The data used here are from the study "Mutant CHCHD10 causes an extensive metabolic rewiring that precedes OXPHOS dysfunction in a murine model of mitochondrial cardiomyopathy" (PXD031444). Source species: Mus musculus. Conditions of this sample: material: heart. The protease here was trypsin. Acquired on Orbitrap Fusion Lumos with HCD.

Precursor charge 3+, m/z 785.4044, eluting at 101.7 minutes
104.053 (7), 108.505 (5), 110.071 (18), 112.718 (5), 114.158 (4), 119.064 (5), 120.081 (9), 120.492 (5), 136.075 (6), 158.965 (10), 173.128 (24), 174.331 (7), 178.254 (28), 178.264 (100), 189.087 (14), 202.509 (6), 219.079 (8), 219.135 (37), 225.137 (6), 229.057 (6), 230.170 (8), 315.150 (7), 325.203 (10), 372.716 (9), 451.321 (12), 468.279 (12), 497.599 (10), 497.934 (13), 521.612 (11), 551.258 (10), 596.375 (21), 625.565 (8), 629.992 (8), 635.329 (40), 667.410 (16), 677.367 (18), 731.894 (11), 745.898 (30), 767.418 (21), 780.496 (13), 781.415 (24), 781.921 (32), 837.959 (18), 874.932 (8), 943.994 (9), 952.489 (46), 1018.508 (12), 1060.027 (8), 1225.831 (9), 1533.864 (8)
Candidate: YK[+304.2071]AISEELDHALNDMTSI
Assignment confidence: very strong
Mods: a TMTpro tag on K2
Elemental formula: C96[13C]7H165N23[15N]2O35S
Precursor mass error: +5.0 ppm
Explained intensity: 39%
Bond coverage: 9 of 17
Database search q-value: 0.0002
Protein's organism: Mus musculus
Neutral mass: 2353.191 Da
Order not fixed by the main ion series: Y1-K2, S5-D9, N13-D14, M15-T16, S17-I18
Fragment assignments: 952.489 b14++, 219.135 y2, 781.921 b11++ 13C, 745.898 b10++, 781.415 b11++, 596.375 b2, 677.367 b9++, 837.959 b12++, 110.071 imm H, 667.410 b3, 780.496 b4, 325.203 b3-H2O++, 1060.027 b16-NH3++, 104.053 imm M, 136.075 imm Y